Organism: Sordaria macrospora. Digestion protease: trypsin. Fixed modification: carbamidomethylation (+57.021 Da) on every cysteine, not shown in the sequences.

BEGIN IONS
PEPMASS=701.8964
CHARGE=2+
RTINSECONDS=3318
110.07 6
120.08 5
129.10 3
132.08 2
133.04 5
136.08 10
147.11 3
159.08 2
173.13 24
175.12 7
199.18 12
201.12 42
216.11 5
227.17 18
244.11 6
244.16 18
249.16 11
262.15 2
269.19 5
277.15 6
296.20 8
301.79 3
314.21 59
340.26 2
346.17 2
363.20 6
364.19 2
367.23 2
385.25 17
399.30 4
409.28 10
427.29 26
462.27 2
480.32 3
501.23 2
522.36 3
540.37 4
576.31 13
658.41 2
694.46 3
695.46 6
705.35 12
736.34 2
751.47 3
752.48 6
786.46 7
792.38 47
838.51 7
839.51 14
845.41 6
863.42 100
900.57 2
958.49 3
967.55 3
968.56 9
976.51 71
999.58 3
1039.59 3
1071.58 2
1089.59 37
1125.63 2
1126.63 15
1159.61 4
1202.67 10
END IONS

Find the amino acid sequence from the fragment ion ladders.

The precursor at m/z 701.8964, charge 2+, has a neutral mass of 1401.778 Da.

y ions: C-terminus first, starting mass water plus a proton (19.018):
y1 175.12: +156.10 = R
y2 262.15: +87.03 = S
y3 363.20: +101.05 = T
y4 462.27: +99.07 = V
y5 576.31: +114.04 = N
y6 705.35: +129.04 = E
y7 792.38: +87.03 = S
y8 863.42: +71.04 = A
y9 976.51: +113.09 = L/I
y10 1089.59: +113.08 = L/I
y11 1202.67: +113.08 = L/I
Intact peptide (MH+) less the final y ion: 200.12 = a gap that could be L/I + S, or T + V

b series from the N-terminal end, starting value H+ (1.007):
b2 201.12: +200.11 = a gap that could be L/I + S, or T + V
b3 314.21: +113.09 = L/I
b4 427.29: +113.08 = L/I
b5 540.37: +113.08 = L/I

Reading, N- to C-terminus: [200.11]LLLASENVTSR (unresolved stretches are given as masses). L stands for leucine or isoleucine, which have the same mass.

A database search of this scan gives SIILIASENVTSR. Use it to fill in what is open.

The gap of 200.11 is SI, calculated 200.116.
Total: 1401.783 Da calculated, 1401.778 Da from the precursor.

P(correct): 0.99
Ion assignments:
| m/z | ion |
|---|---|
| 159.08 | int AS |
| 173.13 | a2 |
| 175.12 | y1 |
| 199.18 | int II-CO |
| 201.12 | b2 |
| 227.17 | int II |
| 262.15 | y2 |
| 296.20 | b3-H2O |
| 314.21 | b3 |
| 340.26 | int IIL |
| 346.17 | y3-NH3 |
| 363.20 | y3 |
| 399.30 | a4 |
| 409.28 | b4-H2O |
| 427.29 | b4 |
| 462.27 | y4 |
| 522.36 | b5-H2O |
| 540.37 | b5 |
| 576.31 | y5 |
| 705.35 | y6 |
| 792.38 | y7 |
| 845.41 | y8-H2O |
| 863.42 | y8 |
| 958.49 | y9-H2O |
| 976.51 | y9 |
| 1071.58 | y10-H2O |
| 1089.59 | y10 |
| 1202.67 | y11 |